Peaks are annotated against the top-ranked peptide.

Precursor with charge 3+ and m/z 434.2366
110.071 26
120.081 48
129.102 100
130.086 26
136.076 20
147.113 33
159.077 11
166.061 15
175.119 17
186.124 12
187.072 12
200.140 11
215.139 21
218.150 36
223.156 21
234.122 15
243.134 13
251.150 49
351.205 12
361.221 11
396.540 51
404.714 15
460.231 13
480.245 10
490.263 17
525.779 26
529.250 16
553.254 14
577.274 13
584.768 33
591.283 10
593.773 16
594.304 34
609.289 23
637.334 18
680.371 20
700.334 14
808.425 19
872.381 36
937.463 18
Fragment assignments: 147.113: y_1 +K; 351.205: y_3 +GF; 480.245: y_4 +E; 609.289: y_5 +E; 808.425: y_7 +AK; 404.714: y_7 2+; 937.463: y_8 +E; 525.779: y_9 2+ +I; 594.304: y_10 2+ +H; 396.540: y_10 3+; 251.150: b_2 +LH; 129.102: y_1-H2O; 130.086: y_1-NH3; 591.283: y_5-H2O; 460.231: y_8-H2O 2+; 223.156: a_2; 159.077: internal-EG-CO; 187.072: internal-EG; 200.140: internal-AK; 215.139: internal-IE-CO; 243.134: internal-IE; 110.071: H immonium; 120.081: F immonium
Sequence: LHIEAKEEGFK
Probability: 99%
Lower-ranked matches: none in contention
Mods: none | Elemental formula: C59H93N15O18 | Mass error: +4.4 ppm | Matched intensity: 65% | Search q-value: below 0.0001 | Protein: Proline dehydrogenase (Celly_2975, F0RCR0) | Protein positions: 226-236 | Observed mass: 1299.688 Da | Residues whose order the peaks leave open: A5-K6, G9-F10

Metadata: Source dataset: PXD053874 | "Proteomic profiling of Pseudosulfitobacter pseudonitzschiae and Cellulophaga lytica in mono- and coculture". The study covers Cellulophaga lytica and Pseudosulfitobacter pseudonitzschiae. Sample details: material: cells from agar colonies; medium: RMAR agar (1.2% agar). Cleavage enzyme: trypsin. Instrument: Orbitrap Exploris 480; fragmentation: HCD.